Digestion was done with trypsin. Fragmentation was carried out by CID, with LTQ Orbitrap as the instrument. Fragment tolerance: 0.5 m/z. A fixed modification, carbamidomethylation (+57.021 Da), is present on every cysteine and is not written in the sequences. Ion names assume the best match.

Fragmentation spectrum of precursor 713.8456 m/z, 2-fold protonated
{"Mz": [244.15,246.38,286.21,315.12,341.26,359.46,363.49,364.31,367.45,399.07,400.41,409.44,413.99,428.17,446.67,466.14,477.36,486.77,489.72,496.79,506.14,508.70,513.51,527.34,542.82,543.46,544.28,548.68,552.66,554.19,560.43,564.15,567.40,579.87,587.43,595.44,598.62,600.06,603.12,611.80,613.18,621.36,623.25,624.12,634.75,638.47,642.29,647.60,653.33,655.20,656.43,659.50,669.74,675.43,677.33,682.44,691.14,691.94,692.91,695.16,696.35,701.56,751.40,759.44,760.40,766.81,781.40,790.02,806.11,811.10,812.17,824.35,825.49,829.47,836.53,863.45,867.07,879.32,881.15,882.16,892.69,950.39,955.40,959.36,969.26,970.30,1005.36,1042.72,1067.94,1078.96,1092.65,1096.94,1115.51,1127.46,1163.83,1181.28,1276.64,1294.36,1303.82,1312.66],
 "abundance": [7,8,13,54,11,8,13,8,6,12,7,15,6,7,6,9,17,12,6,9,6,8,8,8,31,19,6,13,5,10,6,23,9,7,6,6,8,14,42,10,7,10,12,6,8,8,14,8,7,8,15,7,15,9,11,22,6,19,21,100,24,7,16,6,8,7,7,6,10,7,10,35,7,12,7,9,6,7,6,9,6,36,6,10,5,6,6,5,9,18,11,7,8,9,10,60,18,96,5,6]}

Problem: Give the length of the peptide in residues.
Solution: A total of 12 residues.

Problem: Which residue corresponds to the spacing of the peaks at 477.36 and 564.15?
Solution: Observed difference: 86.79. Matching residue: serine (S). Residue mass: 87.03.

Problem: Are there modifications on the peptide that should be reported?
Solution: Modifications to report: none.

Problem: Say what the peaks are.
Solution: b4+ (477.36); b5+ (564.15); y5+ (603.12); b7+ (824.35); b7+ isotope (825.49); y7+ (863.45); y8+ (950.39); b10+ (1181.28); b11-H2O+ (1276.64); b11+ (1294.36)

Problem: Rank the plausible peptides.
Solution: FEAESFLDEILN
Reliability: 95%
Other contenders: none

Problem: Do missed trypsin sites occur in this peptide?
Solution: The peptide contains none.

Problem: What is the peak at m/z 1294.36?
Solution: For m/z 1294.36, the assignment is b11+: the first 11 residues (FEAESFLDEIL), charge 1+.

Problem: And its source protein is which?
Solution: Phosphopentomutase (deoB, A0A136WBJ8, Anaerotignum neopropionicum), residues 381 to 392.

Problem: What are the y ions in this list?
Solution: y5, y7 and y8.